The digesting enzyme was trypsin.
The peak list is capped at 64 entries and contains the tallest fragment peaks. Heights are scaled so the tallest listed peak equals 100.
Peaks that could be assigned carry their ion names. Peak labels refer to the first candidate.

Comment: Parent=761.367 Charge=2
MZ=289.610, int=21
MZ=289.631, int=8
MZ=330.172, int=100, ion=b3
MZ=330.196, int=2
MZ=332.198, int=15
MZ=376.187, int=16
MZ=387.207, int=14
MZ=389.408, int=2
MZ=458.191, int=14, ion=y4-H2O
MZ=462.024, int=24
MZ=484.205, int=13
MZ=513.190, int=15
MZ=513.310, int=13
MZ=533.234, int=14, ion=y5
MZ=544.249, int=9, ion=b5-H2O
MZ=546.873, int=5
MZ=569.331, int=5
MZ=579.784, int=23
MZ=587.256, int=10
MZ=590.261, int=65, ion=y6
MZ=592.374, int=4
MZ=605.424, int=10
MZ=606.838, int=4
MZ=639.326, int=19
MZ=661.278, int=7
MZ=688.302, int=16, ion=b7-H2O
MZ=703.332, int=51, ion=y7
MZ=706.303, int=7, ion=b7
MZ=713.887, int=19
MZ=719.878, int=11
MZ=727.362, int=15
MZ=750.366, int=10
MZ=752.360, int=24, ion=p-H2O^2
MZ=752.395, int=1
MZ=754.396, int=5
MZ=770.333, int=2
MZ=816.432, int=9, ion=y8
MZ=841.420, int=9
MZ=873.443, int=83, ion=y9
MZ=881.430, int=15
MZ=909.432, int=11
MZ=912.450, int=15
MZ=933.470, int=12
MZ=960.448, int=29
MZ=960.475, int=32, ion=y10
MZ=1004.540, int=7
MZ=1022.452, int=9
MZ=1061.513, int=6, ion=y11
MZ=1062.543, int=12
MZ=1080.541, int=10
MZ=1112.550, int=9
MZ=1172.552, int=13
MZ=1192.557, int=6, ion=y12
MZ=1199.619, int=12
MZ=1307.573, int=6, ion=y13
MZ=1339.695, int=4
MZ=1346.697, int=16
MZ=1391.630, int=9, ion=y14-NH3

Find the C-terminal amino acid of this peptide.
Arginine (R).

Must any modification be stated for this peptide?
No, nothing to report.

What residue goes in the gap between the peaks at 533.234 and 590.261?
The gap amounts to 57.027; the matching residue is glycine (G) at residue mass 57.021.

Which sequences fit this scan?
ITDMTSGLLGGEDGR
ID confidence: confident, 99%
Not ruled out: nothing close